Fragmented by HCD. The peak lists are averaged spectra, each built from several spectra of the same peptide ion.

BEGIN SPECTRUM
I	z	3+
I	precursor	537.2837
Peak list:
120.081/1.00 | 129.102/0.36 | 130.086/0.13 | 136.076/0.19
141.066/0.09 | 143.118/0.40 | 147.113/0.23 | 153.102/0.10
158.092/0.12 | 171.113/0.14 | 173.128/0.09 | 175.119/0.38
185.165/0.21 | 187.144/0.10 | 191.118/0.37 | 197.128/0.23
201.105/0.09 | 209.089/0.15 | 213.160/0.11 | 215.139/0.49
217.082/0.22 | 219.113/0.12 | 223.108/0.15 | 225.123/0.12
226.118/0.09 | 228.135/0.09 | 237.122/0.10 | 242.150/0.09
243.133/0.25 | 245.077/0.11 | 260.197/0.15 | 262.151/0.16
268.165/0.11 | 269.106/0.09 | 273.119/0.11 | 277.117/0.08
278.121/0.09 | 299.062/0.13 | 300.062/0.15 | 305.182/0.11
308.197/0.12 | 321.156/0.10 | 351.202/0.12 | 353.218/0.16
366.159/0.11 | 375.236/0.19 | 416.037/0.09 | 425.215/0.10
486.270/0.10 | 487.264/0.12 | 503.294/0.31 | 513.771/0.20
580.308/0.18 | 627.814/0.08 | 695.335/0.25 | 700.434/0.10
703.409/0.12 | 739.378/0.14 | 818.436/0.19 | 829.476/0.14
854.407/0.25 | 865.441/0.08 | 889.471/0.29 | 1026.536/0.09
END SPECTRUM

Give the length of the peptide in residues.
A total of 14 residues.

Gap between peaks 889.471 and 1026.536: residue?
The residue mass of histidine (H) is 137.059, which matches the gap of 137.065.

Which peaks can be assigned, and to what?
175.119,y1 +R
262.151,y2 +S
375.236,y3 +I
503.294,y4 +Q
703.409,y6 +TV
818.436,y7 +D
889.471,y8 +A
1026.536,y9 +H
513.771,y9(2+)
627.814,y11(2+) +PM
243.133,b2 +EL
158.092,y1-17
486.270,y4-17
225.123,b2-18
215.139,a2
366.159,internal PMH

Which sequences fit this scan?
ELIPMHADTVQISR
Estimated confidence: confident, 99%

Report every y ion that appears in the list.
y1, y2, y3, y4, y6, y7, y8, y9 and y11.

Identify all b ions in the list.
b2.